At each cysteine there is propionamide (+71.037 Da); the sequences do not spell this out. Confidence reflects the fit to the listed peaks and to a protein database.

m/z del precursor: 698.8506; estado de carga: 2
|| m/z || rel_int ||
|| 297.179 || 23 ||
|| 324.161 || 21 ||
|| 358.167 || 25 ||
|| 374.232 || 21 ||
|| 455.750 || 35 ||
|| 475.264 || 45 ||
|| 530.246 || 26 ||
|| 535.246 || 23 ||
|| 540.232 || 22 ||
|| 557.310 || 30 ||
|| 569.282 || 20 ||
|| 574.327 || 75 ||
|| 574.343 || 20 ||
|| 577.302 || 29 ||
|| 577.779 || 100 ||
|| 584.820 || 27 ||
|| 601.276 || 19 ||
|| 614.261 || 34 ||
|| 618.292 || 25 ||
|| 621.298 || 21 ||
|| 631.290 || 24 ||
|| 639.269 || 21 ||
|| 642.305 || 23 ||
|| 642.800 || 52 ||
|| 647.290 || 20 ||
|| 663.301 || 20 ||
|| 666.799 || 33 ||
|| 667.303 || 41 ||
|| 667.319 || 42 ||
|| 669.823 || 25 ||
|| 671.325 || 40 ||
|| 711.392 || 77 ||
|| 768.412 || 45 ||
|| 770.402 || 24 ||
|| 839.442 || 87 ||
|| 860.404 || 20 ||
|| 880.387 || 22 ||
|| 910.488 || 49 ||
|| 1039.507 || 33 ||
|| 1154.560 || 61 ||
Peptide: LEDEAAGHVTQAR (99%)
Mods: none
Elemental formula: C57H93N19O22
Explained intensity: 48%
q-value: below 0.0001
Cleavage: one end was not made by the enzyme
Residues the ladder does not order: T10-R13
Explained peaks: 577.78 y11++; 839.44 y8; 711.39 y6; 574.33 y5; 1154.56 y11; 910.49 y9; 768.41 y7; 475.26 y4; 455.75 y9++; 557.31 y5-NH3; 358.17 b3; 642.31 y12++; 540.23 b5-H2O

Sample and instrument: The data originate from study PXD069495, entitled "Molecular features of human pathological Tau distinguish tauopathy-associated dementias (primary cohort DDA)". This sample is of Homo sapiens origin. Sample conditions: material: cerebral cortex; clinical group: chronic traumatic encephalopathy; extract: sarkosyl-insoluble fraction. Proteins were subjected to digestion with trypsin. Acquisition was done on timsTOF Pro.